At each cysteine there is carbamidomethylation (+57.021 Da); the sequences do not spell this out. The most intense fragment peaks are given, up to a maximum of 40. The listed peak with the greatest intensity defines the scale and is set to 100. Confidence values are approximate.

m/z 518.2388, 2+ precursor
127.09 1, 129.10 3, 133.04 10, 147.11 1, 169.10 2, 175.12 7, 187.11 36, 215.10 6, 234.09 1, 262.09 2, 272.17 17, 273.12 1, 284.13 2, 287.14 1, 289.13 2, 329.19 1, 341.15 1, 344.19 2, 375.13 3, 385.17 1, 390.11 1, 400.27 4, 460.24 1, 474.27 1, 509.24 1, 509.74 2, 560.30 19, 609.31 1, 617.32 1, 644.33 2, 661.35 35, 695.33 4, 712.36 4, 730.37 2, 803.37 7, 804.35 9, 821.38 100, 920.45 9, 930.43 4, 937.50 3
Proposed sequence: DVCTCKPR
Match probability: 99%
Modified residues: only the fixed ones; Intensity explained: 86%; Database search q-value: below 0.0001; Residues the ladder does not order: none
Labelled peaks: 133.04 = imm. C(cam) | 175.12 = y1 | 187.11 = a2 | 215.10 = b2 | 234.09 = int(CT-CO) | 262.09 = int(CT) | 272.17 = y2 | 289.13 = int(CK) | 375.13 = b3 | 400.27 = y3 | 560.30 = y4 | 644.33 = y5-NH3 | 661.35 = y5 | 803.37 = y6-H2O | 804.35 = y6-NH3 | 821.38 = y6 | 920.45 = y7

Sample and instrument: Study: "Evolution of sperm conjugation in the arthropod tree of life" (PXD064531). Sample details: organism: Cuerna striata; material: spermatostyles (pooled from several males); extract: SDS-PAGE gel slice, in-gel tryptic digest; fraction: gel slice 2. Enzyme used for proteolysis: trypsin. MS instrument: Orbitrap Fusion Lumos.